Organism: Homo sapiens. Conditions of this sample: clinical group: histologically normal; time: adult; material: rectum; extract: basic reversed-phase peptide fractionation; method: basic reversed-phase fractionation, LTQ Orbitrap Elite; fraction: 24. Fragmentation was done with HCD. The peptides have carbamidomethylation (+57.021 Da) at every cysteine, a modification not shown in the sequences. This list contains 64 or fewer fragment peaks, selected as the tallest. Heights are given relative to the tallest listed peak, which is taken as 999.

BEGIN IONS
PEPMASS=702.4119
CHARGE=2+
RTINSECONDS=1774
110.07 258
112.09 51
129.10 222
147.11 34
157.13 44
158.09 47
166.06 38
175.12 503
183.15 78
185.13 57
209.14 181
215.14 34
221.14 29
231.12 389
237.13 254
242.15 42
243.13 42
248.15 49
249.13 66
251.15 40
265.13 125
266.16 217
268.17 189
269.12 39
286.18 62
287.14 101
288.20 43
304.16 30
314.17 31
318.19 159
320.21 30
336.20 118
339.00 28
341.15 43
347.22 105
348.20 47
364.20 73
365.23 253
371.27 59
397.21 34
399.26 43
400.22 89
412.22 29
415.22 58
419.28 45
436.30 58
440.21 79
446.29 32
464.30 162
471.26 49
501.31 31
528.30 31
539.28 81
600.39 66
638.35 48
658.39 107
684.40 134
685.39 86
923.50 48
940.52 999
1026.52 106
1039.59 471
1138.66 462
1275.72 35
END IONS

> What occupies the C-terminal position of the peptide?
It is arginine (R).

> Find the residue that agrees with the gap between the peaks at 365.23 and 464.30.
Measured gap 99.07 versus residue mass 99.07: a match to valine (V).

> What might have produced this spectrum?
{"KHVVPNEVVVQR": 0.99}

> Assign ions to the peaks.
175.12 = y1, 501.31 = y4, 600.39 = y5, 940.52 = y8, 1039.59 = y9, 1138.66 = y10, 1275.72 = y11, 266.16 = b2, 365.23 = b3, 464.30 = b4, 158.09 = y1-NH3, 923.50 = y8-NH3, 248.15 = b2-H2O, 249.13 = b2-NH3, 347.22 = b3-H2O, 348.20 = b3-NH3, 446.29 = b4-H2O, 436.30 = a4, 209.14 = int(HV-CO), 237.13 = int(HV), 336.20 = int(HVV), 341.15 = int(PNE), 440.21 = int(VPNE), 539.28 = int(PNEVV), 638.35 = int(PNEVVV), 110.07 = Imm-H, 112.09 = Imm-R-NH3

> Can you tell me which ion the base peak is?
The ion y8 accounts for m/z 940.52: the last 8 residues (PNEVVVQR), charge 1+.